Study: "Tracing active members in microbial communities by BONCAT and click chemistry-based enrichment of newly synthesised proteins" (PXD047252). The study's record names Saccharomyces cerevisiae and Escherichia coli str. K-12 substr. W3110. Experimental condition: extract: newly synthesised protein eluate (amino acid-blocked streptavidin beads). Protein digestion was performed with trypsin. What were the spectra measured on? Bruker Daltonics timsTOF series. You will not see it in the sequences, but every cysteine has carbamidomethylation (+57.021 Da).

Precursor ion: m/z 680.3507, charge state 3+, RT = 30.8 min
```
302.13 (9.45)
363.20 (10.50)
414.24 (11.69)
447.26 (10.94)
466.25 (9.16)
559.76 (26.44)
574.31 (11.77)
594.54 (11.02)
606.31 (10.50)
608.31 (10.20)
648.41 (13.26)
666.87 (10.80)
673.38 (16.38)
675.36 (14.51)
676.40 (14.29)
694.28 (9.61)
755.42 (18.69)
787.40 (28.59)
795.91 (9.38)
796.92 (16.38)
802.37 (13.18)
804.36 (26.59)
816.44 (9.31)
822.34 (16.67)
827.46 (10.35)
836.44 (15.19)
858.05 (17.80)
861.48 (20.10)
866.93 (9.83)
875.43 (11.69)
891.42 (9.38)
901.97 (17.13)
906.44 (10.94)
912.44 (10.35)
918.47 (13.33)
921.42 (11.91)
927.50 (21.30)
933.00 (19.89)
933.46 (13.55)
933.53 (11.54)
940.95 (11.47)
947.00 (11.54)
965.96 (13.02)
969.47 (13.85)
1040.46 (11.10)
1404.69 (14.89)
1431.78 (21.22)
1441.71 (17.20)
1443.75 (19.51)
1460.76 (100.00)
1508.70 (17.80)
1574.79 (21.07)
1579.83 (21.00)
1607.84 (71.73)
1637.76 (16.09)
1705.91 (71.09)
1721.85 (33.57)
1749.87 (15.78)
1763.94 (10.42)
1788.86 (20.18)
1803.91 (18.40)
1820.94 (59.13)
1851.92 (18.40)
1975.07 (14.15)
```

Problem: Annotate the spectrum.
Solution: {"921.42": "y9", "363.20": "b3", "676.40": "b6", "933.53": "b8", "673.38": "b12 2+", "1460.76": "b13", "1607.84": "b14", "1763.94": "b16", "1820.94": "b17", "608.31": "b11-NH3 2+", "1443.75": "b13-NH3", "795.91": "b14-NH3 2+", "1803.91": "b17-NH3", "901.97": "b17-H2O 2+", "648.41": "a6", "1579.83": "a14"}

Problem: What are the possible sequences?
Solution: KAYVTLKEGQNLDFVGGAE
Confidence: very high

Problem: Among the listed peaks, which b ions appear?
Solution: b3, b6, b8, b12, b13, b14, b16 and b17.

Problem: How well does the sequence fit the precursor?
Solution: Compared with the calculated m/z (680.3530), the error amounts to -3.4 ppm.

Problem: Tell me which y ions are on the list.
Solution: y9.